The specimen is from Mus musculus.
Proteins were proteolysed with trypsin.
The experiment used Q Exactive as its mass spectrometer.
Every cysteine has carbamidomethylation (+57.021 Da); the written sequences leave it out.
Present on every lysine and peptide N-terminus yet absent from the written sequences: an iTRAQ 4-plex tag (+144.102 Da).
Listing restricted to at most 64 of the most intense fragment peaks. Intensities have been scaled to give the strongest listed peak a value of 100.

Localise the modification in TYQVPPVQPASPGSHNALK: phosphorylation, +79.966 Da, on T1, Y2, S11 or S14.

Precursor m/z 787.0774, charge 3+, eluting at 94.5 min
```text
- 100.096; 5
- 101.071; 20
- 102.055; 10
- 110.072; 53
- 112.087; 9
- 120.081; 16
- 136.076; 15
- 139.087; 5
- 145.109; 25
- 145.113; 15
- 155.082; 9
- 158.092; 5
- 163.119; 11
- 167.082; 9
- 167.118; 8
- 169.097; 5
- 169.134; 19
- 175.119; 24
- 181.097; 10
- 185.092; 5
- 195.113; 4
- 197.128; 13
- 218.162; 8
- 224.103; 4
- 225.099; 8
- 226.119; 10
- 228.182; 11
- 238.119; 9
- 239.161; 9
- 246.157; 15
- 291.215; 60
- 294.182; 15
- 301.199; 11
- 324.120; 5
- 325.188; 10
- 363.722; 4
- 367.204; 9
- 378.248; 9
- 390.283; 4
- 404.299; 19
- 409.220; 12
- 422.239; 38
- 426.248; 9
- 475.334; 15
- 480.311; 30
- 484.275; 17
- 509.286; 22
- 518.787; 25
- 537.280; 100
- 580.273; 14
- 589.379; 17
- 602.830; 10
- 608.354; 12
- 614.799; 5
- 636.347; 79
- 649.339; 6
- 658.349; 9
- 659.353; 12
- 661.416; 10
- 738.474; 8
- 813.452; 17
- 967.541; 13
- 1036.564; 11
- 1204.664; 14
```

S11 is the site: TYQVPPVQPAS(ph)PGSHNALK. Fits S11, not S14: y8++ at 484.275 and y8+ at 967.541. Compatible with b2+ at 409.220, b3+ at 537.280 and b4+ at 636.347: S11. Not compatible: Y2. S11, not T1, is consistent with b1+ at 246.157, b3+ at 537.280 and b4+ at 636.347.

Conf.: 99%
Explained peaks: 101.071 [Q immonium], 110.072 [H immonium], 136.076 [Y immonium], 145.109 [cleaved tag], 155.082 [int. PG], 167.118 [int. PP-CO], 169.097 [int. PA], 169.134 [int. VP-CO], 195.113 [int. PP], 197.128 [int. VP], 218.162 [a1+], 225.099 [int. SH], 226.119 [int. QP], 246.157 [b1+], 291.215 [y1+], 294.182 [int. VPP], 325.188 [int. QVP], 363.722 [y5++], 404.299 [y2+], 409.220 [b2+], 422.239 [int. QVPP], 475.334 [y3+], 484.275 [y8++], 509.286 [a3+], 518.787 [y9-H3PO4++], 537.280 [b3+], 589.379 [y4+], 602.830 [y11-H3PO4++], 608.354 [a4+], 636.347 [b4+], 813.452 [y15-H3PO4++], 967.541 [y8+], 1036.564 [y9-H3PO4+], 1204.664 [y11-H3PO4+]